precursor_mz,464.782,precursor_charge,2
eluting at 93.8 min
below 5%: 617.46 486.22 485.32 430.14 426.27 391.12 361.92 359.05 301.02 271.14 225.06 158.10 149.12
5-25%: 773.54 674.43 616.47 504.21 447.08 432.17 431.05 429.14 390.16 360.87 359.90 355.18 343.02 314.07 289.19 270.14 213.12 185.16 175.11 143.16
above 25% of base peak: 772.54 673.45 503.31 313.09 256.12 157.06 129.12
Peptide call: IAAGRTALGV
Est. probability: 0.65
Alternative assignments: LPKSAKER, 0.05
Peak assignments, taking the likeliest candidate:
157.06,a2
175.11,y2
185.16,b2
256.12,b3
270.14,y3-H2O
313.09,b4
616.47,y6
617.46,y6 iso1
673.45,y7
674.43,y7 iso1

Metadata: The origin of the sample is Methylorubrum extorquens PA1. Sample conditions: strain: PA1; material: bacterial cells. Peptides were produced with trypsin as the protease. MS2 spectra: HCD, acquired on Orbitrap Fusion. Expect fragment mass errors of up to 0.5 m/z.